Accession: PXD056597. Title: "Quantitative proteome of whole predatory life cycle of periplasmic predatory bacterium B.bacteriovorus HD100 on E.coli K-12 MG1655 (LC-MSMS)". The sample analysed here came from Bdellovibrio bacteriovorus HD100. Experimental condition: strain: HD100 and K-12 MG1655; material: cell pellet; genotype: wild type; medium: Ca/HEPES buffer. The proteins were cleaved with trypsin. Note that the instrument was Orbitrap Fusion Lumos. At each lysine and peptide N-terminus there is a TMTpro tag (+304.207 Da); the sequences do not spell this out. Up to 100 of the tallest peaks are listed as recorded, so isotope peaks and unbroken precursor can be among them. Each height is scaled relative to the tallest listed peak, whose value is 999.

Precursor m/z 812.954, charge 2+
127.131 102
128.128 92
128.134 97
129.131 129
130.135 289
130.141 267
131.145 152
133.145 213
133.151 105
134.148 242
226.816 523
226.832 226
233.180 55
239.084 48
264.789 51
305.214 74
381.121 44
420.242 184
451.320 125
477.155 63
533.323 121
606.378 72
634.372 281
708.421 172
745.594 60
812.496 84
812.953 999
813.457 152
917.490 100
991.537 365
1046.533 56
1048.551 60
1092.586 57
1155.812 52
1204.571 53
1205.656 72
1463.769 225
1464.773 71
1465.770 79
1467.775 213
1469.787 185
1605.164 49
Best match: DLTPADEQK
Chance of being right: 99%
Competing matches: none found
Modified residues: only the fixed ones; Chemical formula: C58[13C]14H119N13[15N]4O24; Cleavages seen: 6 of 8; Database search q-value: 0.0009; Protein's organism: Bdellovibrio bacteriovorus; Observed mass: 1623.893 Da
Explained peaks:
mz,ion
812.95,prec++
991.54,y6
130.14,tag reporter
634.37,b3
130.14,tag reporter
134.15,tag reporter
133.15,tag reporter
420.24,b1
708.42,y3
813.46,prec++ iso1
131.15,tag reporter
129.13,tag reporter
451.32,y1
533.32,b2
133.15,tag reporter
127.13,tag reporter
917.49,b6
128.13,tag reporter
128.13,tag reporter
305.21,tag ion
606.38,a3
1092.59,y7
1046.53,b7